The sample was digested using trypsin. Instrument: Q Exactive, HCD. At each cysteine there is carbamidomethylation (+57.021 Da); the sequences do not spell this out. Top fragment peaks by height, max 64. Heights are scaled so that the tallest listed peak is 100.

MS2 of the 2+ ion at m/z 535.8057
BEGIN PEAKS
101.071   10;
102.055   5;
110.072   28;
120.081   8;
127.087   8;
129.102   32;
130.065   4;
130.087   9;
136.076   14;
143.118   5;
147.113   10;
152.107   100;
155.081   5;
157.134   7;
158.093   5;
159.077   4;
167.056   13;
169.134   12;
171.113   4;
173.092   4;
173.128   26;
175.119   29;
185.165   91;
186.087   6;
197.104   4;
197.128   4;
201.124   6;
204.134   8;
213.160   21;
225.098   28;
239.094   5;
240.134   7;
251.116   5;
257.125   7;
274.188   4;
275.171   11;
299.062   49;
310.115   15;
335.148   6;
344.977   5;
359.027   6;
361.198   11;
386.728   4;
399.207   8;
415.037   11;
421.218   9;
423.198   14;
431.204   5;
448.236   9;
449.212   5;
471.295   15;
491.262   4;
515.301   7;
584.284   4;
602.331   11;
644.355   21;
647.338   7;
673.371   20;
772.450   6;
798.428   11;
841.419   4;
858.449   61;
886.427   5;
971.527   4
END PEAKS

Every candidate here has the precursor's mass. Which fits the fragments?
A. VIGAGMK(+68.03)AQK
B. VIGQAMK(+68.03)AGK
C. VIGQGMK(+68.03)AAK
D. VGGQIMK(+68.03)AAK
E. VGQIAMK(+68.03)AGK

VIGQAMK(+68.03)AGK, option B. Matched b and y ions by option: 6 for A, 9 for B, 5 for C, 2 for D and 7 for E.

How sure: fairly high, 90%
Assigned peaks: 101.071 immonium Q, 129.102 y1-18, 130.087 y1-17, 147.113 y1, 185.165 a2, 204.134 y2, 213.160 b2, 257.125 GQA internal, 275.171 y3, 399.207 AMK(+68.03) internal, 421.218 y8-17(2+), 471.295 y4, 602.331 y5, 673.371 y6, 841.419 y8-17, 858.449 y8, 971.527 y9